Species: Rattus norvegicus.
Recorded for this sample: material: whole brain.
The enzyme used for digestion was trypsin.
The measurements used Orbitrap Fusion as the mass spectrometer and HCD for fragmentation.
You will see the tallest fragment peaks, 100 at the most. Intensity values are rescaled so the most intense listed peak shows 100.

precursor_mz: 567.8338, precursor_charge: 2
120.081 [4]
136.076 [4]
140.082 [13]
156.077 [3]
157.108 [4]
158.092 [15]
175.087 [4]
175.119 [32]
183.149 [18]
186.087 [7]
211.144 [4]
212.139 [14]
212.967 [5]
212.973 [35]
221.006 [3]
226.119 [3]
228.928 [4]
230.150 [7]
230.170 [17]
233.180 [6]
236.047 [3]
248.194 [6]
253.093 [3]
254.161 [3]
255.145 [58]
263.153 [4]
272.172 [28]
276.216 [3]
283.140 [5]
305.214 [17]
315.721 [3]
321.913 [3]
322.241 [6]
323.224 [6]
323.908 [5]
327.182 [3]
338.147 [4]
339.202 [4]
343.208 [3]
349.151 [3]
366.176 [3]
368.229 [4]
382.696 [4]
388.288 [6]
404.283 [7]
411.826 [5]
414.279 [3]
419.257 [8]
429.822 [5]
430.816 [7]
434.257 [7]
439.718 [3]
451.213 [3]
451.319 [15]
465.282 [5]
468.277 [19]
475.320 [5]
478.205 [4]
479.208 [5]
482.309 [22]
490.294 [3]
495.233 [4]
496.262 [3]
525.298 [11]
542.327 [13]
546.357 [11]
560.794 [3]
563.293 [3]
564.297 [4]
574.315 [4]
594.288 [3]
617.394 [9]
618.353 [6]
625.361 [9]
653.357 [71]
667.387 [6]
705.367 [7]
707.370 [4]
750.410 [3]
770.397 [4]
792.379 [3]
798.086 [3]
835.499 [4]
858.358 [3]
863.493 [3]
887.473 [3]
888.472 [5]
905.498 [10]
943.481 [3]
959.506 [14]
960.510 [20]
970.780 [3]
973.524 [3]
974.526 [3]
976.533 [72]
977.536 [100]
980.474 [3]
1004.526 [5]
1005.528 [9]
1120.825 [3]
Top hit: [TMTpro]-YGQPIPR
Estimated probability: 98%
Alternative assignments: nothing close
Modifications: a TMTpro tag on the N-terminus
Chemical formula: C46[13C]7H84N12[15N]2O13
Mass error: +1.1 ppm
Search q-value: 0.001
Organism: Rattus norvegicus
Observed mass: 1133.653 Da
Annotation:
mz,ion
136.076,immonium Y
157.108,y1-H2O
158.092,y1-NH3
175.119,y1
254.161,y2-H2O
255.145,y2-NH3
272.172,y2
283.140,internal GQP
305.214,intact tag
339.202,internal QPI
368.229,y3-NH3
465.282,y4-NH3
468.277,b1
482.309,y4
525.298,b2
625.361,a3
653.357,b3
667.387,y6
750.410,b4
835.499,a5
863.493,b5